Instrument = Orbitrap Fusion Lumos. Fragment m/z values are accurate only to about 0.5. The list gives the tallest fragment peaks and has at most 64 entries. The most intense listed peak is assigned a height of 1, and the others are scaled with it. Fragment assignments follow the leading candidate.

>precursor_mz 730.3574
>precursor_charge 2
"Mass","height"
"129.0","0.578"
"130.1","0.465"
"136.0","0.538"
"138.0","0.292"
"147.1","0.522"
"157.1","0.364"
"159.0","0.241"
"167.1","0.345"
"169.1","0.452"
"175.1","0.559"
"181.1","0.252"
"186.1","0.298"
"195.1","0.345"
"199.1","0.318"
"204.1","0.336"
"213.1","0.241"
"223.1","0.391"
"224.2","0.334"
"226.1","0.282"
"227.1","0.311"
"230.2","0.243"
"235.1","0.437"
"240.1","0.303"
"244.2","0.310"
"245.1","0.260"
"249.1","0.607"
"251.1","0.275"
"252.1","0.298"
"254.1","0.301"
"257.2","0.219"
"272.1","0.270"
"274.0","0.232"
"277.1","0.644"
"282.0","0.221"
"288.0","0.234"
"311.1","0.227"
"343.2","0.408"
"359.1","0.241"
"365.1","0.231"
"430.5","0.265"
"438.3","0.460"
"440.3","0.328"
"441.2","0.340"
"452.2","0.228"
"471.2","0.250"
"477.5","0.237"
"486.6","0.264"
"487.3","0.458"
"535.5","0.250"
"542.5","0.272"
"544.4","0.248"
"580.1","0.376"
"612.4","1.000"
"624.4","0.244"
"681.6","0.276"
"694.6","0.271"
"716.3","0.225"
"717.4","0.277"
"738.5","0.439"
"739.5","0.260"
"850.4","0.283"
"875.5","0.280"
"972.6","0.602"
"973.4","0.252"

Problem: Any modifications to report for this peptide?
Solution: Yes. What should be reported: phosphorylation on S7.

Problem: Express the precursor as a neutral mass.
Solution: From (m/z − 1.00728) × 2 we get 1458.700 Da.

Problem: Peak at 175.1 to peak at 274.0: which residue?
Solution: With a residue mass of 99.1, valine (V) matches the gap of 98.9.

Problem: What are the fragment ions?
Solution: y5 (612.4); b2 (277.1); a2 (249.1); y9-98 (972.6); y1 (175.1); b4 (487.3); y7-98 (738.5); y1-18 (157.1); y8-98 (875.5); y7-98+i (739.5); b5 (624.4); y2 (274.0); y2-17 (257.2)

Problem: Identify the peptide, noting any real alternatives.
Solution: {"FELPHGS[Phospho]PQLVR": "99%"}

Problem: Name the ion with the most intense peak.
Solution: m/z 612.4 is identified as y5, representing the last 5 residues (PQLVR), charge 1+.

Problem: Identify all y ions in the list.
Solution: y1, y2 and y5.

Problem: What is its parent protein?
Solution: Kinase suppressor of Ras 1 (Ksr1, Q61097), residues 314 to 325.

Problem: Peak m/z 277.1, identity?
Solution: m/z 277.1 is labelled b2, which refers to the first 2 residues (FE), charge 1+.